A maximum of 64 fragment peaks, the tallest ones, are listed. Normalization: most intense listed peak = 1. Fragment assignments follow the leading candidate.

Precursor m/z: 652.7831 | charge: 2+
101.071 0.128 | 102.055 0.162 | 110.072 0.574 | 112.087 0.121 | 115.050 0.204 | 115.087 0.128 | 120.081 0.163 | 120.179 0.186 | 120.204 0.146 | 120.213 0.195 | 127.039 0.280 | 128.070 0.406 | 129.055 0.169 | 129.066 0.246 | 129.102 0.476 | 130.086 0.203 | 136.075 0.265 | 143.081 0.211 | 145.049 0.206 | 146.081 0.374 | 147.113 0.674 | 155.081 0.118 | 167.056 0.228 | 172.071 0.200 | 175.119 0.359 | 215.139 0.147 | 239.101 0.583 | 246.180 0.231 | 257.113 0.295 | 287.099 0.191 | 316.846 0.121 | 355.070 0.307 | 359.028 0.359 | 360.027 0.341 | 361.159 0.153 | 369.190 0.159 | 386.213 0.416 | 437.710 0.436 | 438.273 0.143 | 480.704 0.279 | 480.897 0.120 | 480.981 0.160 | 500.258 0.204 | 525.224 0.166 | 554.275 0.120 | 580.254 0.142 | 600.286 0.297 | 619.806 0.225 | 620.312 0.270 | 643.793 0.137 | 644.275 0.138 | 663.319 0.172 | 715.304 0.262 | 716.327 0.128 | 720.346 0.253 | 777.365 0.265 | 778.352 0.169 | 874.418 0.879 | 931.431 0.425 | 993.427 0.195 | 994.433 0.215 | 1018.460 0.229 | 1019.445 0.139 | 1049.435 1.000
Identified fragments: 175.119 = y1 +R | 386.213 = y3 +PN | 500.258 = y4 +N | 663.319 = y5 +Y | 720.346 = y6 +G | 777.365 = y7 +G | 874.418 = y8 +P | 437.710 = y8^2 | 931.431 = y9 +G | 1018.460 = y10 +S | 115.050 = b2 +GG | 172.071 = b3 +G | 287.099 = b4 +D | 369.190 = y3-NH3 | 644.275 = prec-NH3^2 | 112.087 = imm R-NH3 | 136.075 = imm Y
Peptide matches:
1. GGGDSGPGGYNPNR, probability 99%
Modifications: none | Chemical formula: C52H77N19O21 | Explained intensity: 29% | Bonds covered: 11 of 13 | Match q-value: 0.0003

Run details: The sample is from Drosophila melanogaster. Digestion enzyme: trypsin. The fragmentation method was HCD, and the measurements were made on Q Exactive.